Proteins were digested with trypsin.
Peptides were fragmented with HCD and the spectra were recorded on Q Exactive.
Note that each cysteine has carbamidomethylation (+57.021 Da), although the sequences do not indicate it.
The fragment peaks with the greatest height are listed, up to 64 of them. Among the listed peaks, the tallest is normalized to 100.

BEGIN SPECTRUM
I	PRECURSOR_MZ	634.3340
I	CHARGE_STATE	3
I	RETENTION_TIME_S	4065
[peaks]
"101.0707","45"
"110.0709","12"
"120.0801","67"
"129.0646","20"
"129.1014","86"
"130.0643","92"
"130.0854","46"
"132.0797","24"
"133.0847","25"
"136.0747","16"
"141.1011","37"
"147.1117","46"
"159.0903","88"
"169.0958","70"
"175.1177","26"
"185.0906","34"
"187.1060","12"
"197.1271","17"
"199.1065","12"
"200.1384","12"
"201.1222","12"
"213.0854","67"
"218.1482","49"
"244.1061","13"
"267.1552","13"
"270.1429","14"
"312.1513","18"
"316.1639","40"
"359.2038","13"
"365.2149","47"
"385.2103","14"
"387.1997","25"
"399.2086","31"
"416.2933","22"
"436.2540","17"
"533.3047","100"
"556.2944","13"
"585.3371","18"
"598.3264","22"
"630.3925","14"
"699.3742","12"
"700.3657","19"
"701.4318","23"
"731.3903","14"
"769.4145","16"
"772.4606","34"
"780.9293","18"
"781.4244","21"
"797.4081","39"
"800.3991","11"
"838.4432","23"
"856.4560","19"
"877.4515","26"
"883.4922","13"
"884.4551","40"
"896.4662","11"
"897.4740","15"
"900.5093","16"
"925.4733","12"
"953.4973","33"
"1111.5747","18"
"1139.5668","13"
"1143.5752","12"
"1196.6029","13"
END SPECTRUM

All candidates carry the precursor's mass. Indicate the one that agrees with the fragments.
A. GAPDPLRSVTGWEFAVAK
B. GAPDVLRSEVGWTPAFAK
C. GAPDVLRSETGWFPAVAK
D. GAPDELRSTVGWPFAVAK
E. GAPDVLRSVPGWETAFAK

Candidate B.

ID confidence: 99%
Annotated peaks:
  147.1117 y1+
  218.1482 y2+
  365.2149 y3+
  436.2540 y4+
  533.3047 y5+
  267.1552 y5++
  877.4515 y8+
  731.3903 y13++
  780.9293 y14++
  838.4432 y15++
  129.0646 b2+
  925.4733 b9+
  129.1014 y1-H2O+
  130.0854 y1-NH3+
  200.1384 y2-H2O+
  201.1222 y2-NH3+
  101.0707 a2+
  897.4740 a9+
  270.1429 internal TPA
  312.1513 internal PDV
  316.1639 internal PAF
  387.1997 internal PAFA
  120.0801 Imm-F
  159.0903 Imm-W
  781.4244 y14++ iso1